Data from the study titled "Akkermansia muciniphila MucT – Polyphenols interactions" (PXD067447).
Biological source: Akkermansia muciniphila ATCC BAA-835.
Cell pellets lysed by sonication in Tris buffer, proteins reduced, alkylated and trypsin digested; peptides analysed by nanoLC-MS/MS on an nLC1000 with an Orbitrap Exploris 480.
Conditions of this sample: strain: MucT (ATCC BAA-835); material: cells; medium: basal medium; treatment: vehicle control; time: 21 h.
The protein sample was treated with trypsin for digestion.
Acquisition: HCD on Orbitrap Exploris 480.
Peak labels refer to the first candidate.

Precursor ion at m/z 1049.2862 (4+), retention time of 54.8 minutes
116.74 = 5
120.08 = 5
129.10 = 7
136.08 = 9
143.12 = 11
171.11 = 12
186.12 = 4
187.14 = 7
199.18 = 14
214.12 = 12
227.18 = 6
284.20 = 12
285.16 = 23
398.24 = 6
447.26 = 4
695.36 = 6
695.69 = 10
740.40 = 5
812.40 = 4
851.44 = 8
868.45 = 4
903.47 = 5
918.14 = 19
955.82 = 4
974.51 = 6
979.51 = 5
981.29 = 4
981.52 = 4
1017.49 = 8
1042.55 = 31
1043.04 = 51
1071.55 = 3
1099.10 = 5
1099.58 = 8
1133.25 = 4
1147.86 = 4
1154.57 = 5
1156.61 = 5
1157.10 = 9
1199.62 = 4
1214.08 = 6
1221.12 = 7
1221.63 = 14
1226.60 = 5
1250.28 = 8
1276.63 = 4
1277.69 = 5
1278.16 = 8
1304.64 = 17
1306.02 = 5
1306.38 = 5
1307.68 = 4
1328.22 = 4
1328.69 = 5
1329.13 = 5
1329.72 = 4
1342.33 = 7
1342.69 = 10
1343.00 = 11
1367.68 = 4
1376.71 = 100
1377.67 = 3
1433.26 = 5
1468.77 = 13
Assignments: 740.40 = y6, 903.47 = y7, 974.51 = y8, 1042.55 = y18²⁺, 695.36 = y18³⁺, 1156.61 = y20²⁺, 1221.12 = y21²⁺, 171.11 = b2, 284.20 = b3, 447.26 = b4, 1376.71 = b13, 1199.62 = y10-NH3, 812.40 = b15-NH3²⁺, 868.45 = b16-H2O²⁺, 143.12 = a2, 136.08 = Imm-Y, 695.69 = y18³⁺ 13C, 1043.04 = y18²⁺ 13C, 1157.10 = y20²⁺ 13C, 1221.63 = y21²⁺ 13C
First choice: AVIYADNDRLGSTYTIEDIPAELKEEAELAYHELVSR - 0.90
Modified residues: none; Mass error: +8.4 ppm; Backbone bonds with an ion: 10 of 36; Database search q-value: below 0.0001; Protein match: Elongation factor G (fusA, B2UMU2); Location: 204-240; Organism: Akkermansia muciniphila; Measured neutral mass: 4193.116 Da; Order taken from the database: A1-V2, A5-T13, Y14-I16, D18-I19, P20-L29, H32-R37